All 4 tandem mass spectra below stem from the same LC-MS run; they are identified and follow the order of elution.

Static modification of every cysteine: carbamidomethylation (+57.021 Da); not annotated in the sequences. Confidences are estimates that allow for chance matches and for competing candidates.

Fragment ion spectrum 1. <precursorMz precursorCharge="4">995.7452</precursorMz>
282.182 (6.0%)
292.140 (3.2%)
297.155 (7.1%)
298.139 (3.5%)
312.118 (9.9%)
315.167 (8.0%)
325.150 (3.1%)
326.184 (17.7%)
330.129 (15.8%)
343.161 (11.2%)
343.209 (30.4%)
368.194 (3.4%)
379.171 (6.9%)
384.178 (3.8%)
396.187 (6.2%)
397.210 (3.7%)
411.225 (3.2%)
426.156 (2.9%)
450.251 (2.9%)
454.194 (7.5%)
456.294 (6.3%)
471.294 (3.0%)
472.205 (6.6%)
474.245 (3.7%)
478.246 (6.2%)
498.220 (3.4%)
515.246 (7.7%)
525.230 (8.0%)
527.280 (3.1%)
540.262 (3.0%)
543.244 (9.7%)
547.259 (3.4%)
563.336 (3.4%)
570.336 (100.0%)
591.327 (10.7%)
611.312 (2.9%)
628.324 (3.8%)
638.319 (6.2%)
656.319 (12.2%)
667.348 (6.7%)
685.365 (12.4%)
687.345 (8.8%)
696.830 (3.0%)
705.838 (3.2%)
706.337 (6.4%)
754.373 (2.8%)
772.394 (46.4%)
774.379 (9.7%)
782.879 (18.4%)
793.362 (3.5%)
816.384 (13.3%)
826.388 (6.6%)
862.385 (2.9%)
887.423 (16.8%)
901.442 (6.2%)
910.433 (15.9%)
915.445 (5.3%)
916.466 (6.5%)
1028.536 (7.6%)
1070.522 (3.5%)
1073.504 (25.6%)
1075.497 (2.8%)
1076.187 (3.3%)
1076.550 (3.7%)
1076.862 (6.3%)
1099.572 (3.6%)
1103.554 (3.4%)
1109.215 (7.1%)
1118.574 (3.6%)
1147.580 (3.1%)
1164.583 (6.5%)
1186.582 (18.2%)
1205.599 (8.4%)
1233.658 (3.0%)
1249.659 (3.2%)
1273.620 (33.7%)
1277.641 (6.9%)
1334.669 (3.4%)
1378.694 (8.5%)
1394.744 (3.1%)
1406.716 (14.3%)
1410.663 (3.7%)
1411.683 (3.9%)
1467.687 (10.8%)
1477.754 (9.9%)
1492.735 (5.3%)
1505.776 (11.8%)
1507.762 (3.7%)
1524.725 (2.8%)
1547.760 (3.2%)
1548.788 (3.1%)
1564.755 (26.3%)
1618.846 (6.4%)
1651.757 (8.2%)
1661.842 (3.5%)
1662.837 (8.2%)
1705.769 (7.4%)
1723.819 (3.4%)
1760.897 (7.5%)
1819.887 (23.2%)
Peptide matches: {"GGVEEALVENSVETRPPPWLPASPGHSLWDSN(+0.98)NIPAR": 0.95}
Precursor error: +0.4 ppm; Bond coverage: 20 of 36; Precursor neutral mass: 3978.952 Da
Identified fragments:
internal LPA 282.182
internal PGH 292.140
internal EEA-H2O 312.118
a4 315.167
b4-H2O 325.150
y3-NH3 326.184
internal EEA 330.129
b4 343.161
y3 343.209
internal SPGH 379.171
b5-H2O 454.194
y4 456.294
b5 472.205
internal PPPW 478.246
a6 515.246
b6-H2O 525.230
b6 543.244
internal PASPGH 547.259
y5 570.336
internal PPPWL 591.327
b7-H2O 638.319
b7 656.319
y6 685.365
y12-H2O(2+) 696.830
y12(2+) 705.838
y7-H2O 754.373
y7 772.394
y14-NH3(2+) 774.379
y14(2+) 782.879
y15(2+) 826.388
y8 887.423
y17-H2O(2+) 901.442
y17(2+) 910.433
y9 1073.504
y10 1186.582
y22(2+) 1205.599
y11 1273.620
y12 1410.663
y13 1467.687
y28(2+) 1548.788
y14 1564.755
y15 1651.757
y30(2+) 1662.837
y16-NH3 1705.769
y17 1819.887

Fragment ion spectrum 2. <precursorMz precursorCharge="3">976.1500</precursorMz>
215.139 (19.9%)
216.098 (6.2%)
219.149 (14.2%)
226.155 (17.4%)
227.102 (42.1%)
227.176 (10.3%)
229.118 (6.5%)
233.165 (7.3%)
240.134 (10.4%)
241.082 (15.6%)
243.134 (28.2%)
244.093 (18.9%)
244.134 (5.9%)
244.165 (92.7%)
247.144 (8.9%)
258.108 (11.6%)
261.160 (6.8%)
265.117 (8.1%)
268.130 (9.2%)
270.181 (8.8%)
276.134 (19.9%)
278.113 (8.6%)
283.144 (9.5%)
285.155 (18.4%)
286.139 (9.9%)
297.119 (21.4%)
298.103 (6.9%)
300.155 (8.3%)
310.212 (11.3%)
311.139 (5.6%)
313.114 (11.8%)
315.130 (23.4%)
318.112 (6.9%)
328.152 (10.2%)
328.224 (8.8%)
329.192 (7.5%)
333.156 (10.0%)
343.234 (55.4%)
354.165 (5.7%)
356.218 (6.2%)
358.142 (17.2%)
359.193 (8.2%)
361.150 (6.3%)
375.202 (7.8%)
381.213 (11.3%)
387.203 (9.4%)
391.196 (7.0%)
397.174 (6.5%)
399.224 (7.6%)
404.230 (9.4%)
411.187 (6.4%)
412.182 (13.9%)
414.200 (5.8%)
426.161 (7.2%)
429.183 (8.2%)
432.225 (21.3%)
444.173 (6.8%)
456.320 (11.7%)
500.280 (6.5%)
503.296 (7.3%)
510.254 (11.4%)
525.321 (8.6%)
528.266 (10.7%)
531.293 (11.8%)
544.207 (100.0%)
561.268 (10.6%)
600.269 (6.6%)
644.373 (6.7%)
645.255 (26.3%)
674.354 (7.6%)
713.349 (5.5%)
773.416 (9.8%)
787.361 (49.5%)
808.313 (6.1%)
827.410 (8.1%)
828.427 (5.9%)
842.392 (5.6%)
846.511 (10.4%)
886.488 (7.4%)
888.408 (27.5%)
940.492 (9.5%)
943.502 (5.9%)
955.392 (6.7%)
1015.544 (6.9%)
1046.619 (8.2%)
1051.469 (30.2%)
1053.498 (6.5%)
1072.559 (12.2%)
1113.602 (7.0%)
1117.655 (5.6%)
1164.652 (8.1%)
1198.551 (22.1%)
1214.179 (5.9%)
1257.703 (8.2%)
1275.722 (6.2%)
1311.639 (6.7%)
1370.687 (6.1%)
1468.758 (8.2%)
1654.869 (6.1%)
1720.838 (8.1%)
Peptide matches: {"VFQGVLELEGVEGQELFYTPEMADPK isolated at M+1": 0.90}
Bond coverage: 17 of 25; Precursor neutral mass: 2925.428 Da (M+1 peak)
Identified fragments:
a2 219.149
y2-H2O 226.155
y2 244.165
b2 247.144
internal EGV-H2O 268.130
internal GVL 270.181
internal QGV 285.155
internal EGV 286.139
internal EGQ-H2O 297.119
internal LEG 300.155
internal EGQ 315.130
internal MAD 318.112
internal TPE 328.152
internal FQG 333.156
internal LEL 356.218
internal PEM 358.142
y3 359.193
b3 375.202
internal GVLE 399.224
a4 404.230
internal FYT 412.182
internal VEGQ 414.200
b4 432.225
internal EGQE 444.173
a5 503.296
b5 531.293
internal PEMAD 544.207
y5 561.268
b6 644.373
b7 773.416
y7 787.361
b8 886.488
y8 888.408
b9 1015.544
y9 1051.469
b10 1072.559
y10 1198.551
y11 1311.639
b14-NH3 1468.758

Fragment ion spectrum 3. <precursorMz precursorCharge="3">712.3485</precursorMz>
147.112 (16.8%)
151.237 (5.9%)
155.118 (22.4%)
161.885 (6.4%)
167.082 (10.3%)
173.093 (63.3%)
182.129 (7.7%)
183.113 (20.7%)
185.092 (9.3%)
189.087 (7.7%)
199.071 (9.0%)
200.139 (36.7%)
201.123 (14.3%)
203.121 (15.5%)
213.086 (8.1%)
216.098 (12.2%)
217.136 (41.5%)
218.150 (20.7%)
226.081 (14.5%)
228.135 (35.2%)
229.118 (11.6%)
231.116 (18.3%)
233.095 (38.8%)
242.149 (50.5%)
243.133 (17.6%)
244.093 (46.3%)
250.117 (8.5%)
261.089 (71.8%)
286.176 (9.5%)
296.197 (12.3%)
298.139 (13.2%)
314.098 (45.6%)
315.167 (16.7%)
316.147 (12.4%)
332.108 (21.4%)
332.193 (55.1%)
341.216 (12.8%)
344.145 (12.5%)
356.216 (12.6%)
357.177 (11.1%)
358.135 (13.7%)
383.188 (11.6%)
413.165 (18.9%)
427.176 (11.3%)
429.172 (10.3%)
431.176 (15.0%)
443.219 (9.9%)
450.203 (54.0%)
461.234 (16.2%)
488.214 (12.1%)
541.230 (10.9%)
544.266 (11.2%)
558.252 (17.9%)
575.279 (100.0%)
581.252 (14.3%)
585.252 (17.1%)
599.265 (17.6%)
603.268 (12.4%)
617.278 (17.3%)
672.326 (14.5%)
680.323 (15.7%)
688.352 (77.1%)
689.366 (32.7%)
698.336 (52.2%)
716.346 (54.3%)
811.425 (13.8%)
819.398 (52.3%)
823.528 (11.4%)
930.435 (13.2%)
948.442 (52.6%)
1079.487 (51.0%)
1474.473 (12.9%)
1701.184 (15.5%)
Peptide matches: {"TALDDTVLQVMEMINENAK": 0.99}
Precursor error: -2.3 ppm; Bond coverage: 12 of 18; Precursor neutral mass: 2134.024 Da
Identified fragments:
y1 147.112
b2 173.093
y2-H2O 200.139
y2-NH3 201.123
internal VM-CO 203.121
internal NE-CO 216.098
y2 218.150
internal NE-H2O 226.081
internal QV 228.135
internal LD 229.118
internal VM 231.116
internal ME-CO 233.095
internal LQ 242.149
internal NE 244.093
internal ME 261.089
b3 286.176
internal DDT-H2O 314.098
y3-NH3 315.167
internal DDT 332.108
y3 332.193
internal VLQ 341.216
internal LDD 344.145
internal INE 357.177
internal NEN 358.135
b4-H2O 383.188
internal NENA 429.172
internal DDTV 431.176
y4-H2O 443.219
y4 461.234
internal QVME 488.214
y5-NH3 558.252
y5 575.279
b6-H2O 599.265
b6 617.278
a7 688.352
b7-H2O 698.336
b7 716.346
b8-H2O 811.425
y7 819.398
y8-H2O 930.435
y8 948.442
y9 1079.487

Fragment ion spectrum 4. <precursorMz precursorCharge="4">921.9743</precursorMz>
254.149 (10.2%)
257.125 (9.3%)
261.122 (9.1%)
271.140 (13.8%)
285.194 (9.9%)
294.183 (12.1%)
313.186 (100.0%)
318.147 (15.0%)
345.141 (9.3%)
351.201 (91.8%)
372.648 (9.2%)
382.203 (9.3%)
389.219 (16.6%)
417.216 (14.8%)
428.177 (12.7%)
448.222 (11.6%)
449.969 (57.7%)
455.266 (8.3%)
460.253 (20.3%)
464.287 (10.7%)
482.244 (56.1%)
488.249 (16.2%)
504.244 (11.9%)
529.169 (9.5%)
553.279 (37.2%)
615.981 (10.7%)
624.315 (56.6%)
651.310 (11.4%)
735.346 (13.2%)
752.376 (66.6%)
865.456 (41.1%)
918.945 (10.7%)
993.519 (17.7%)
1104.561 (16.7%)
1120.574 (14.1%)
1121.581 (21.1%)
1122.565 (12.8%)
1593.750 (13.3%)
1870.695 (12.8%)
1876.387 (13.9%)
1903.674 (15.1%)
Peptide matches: {"NVVFSPYGVASVLAMLQLTTGGETQQQIQAAMGFK": 0.90}
Precursor error: -0.3 ppm; Bond coverage: 12 of 34; Precursor neutral mass: 3683.868 Da
Identified fragments:
internal QQ 257.125
internal PY 261.122
internal QAA 271.140
a3 285.194
y2 294.183
b3 313.186
internal TGGE 345.141
y3 351.201
b4 460.253
y4 482.244
internal PYGVA 488.249
y5 553.279
y6 624.315
y7-NH3 735.346
y7 752.376
y8 865.456
y9 993.519
y10-NH3 1104.561
b11 1121.581
y15 1593.750

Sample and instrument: Taxon: Homo sapiens. The study profiles the proteome of extracellular vesicles (exosomes) released by four Merkel cell carcinoma cell lines, to find vesicle proteins shared across lines and linked to motility, metastasis and tumour progression. Vesicles from each cell line were analysed in a single initial run and in two further triplicate series. Recorded for this sample: health: Merkel cell carcinoma; material: extracellular vesicles (exosomes) from cell culture; strain: MCC13. The proteins had been digested by trypsin. Fragmented by HCD.